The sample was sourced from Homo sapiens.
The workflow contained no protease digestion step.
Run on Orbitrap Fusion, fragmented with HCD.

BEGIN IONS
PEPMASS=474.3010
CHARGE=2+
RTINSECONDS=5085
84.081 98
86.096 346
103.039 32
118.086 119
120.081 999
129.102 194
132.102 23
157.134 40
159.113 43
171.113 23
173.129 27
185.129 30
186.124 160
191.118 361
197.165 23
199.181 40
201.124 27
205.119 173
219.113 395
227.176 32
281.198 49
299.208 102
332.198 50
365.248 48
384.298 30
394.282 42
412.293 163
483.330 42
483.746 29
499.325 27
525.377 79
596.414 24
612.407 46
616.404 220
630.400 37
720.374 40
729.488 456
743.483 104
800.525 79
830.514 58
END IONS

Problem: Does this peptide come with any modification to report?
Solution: No reportable modification.

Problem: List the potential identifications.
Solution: FALGKILSV [99%]

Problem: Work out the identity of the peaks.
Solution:
imm. K-NH3	84.081
imm. L/I	86.096
y1	118.086
imm. F	120.081
int AL-CO	157.134
int LG	171.113
int LS-CO	173.129
int AL	185.129
int GK	186.124
a2	191.118
int IL-CO	199.181
int LS	201.124
y2	205.119
b2	219.113
int IL	227.176
int LGK	299.208
b3	332.198
y7^2+	365.248
int LGKI	412.293
y6	616.404
b6	630.400
y7	729.488
b7	743.483
y8	800.525
b8	830.514

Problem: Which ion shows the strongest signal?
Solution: That peak, m/z 120.081, is imm. F: the immonium ion of phenylalanine.

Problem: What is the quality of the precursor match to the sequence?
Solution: We calculate m/z 474.2999, so the error is +2.4 ppm.

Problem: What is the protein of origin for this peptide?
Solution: Acyl-CoA (8-3)-desaturase (FADS1, O60427), residues 239 to 247.

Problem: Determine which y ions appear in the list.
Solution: y1, y2, y6, y7 and y8.